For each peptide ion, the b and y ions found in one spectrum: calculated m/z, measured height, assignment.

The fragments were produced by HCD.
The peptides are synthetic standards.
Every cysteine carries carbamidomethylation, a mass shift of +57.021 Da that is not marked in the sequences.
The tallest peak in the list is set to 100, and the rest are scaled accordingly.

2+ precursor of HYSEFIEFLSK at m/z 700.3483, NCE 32
147.11	20	y1
234.14	60	y2
301.13	100	b2
347.23	21	y3
388.16	6	b3
389.18	5	b6(2+)
453.70	6	b7(2+)
494.30	29	y4
517.20	11	b4
623.34	19	y5
627.30	1	b10(2+)
664.27	24	b5
736.42	9	y6
777.36	24	b6
883.49	11	y7
906.40	49	b7
1012.53	9	y8
1053.47	31	b8
1099.57	60	y9
1166.55	8	b9
1253.58	4	b10
1262.63	32	y10

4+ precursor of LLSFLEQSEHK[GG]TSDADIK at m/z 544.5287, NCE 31
147.11	28	y1
227.18	32	b2
260.20	77	y2
314.21	4	b3
375.22	2	y3
446.26	11	y4
461.28	8	b4
496.26	4	y8(2+)
561.29	4	y5
564.79	10	y9(2+)
572.28	11	y14(3+)
574.36	5	b5
621.30	11	y15(3+)
629.31	6	y10(2+)
648.32	10	y6
650.31	13	y16(3+)
672.82	36	y11(2+)
703.40	3	b6
736.85	26	y12(2+)
749.37	11	y7
801.37	82	y13(2+)
857.92	100	y14(2+)
931.45	12	y15(2+)
974.97	12	y16(2+)
991.51	4	y8

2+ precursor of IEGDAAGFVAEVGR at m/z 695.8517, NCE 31
175.12	7	y1
232.14	12	y2
243.13	48	b2
300.16	9	b3
331.21	12	y3
415.18	13	b4
460.25	12	y4
486.22	5	b5
531.29	33	y5
557.26	5	b6
614.28	1	b7
630.36	34	y6
639.31	2	y13(2+)
761.35	2	b8
777.43	22	y7
834.45	100	y8
905.48	59	y9
976.52	30	y10
1091.55	10	y11
1148.57	73	y12
1277.61	14	y13

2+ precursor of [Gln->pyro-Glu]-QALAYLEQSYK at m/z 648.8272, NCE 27
147.11	6	y1
183.08	1	b2
296.16	74	b3
310.18	6	y2
367.20	94	b4
384.20	1	y6(2+)
397.21	11	y3
465.73	10	y7(2+)
501.25	4	y8(2+)
525.27	16	y4
530.26	30	b5
557.79	2	y9(2+)
643.34	7	b6
654.31	56	y5
767.39	100	y6
772.39	1	b7
930.46	87	y7
1001.49	20	y8